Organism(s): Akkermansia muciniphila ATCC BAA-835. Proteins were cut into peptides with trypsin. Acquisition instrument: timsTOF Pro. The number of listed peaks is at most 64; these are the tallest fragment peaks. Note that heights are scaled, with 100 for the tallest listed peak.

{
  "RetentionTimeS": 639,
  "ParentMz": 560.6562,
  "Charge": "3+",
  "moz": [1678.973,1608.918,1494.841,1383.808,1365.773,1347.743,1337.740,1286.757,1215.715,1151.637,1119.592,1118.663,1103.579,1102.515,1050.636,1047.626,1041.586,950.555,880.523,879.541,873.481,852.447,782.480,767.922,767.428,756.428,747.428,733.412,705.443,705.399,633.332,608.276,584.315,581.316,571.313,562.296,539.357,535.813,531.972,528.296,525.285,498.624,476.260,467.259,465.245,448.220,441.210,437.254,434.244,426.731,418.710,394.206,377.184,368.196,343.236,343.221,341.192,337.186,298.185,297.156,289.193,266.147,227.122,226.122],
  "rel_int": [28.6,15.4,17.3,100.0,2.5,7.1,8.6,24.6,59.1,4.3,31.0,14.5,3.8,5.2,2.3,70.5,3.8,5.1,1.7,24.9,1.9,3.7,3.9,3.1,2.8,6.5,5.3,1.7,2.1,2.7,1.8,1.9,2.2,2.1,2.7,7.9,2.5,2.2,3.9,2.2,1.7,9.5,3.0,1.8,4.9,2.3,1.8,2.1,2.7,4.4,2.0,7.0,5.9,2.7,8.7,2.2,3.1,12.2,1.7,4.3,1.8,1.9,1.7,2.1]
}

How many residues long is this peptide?
Length: 17 residues.

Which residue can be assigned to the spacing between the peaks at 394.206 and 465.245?
Delta = 71.039; match: alanine (A) (residue mass 71.037).

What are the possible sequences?
1. APQPAPAPAPSRPVPVK	99%

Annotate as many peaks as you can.
y3: 343.236
y5: 539.357
y7: 782.480
y8: 879.541
y10: 1047.626
y11: 1118.663
y12: 1215.715
y13: 1286.757
y14: 1383.808
y15 2+: 756.428
y16: 1608.918
b3: 297.156
b4: 394.206
b5: 465.245
b6: 562.296
b7: 633.332
b12 2+: 571.313
b14: 1337.740
b16 2+: 767.428
y15-NH3: 1494.841
y15-H2O 2+: 747.428
b4-NH3: 377.184
b5-NH3: 448.220
internal PAP: 266.147
internal PAPA: 337.186
internal PSR: 341.192

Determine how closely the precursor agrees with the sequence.
The calculated value is m/z 560.6579, and the resulting error is -3.0 ppm.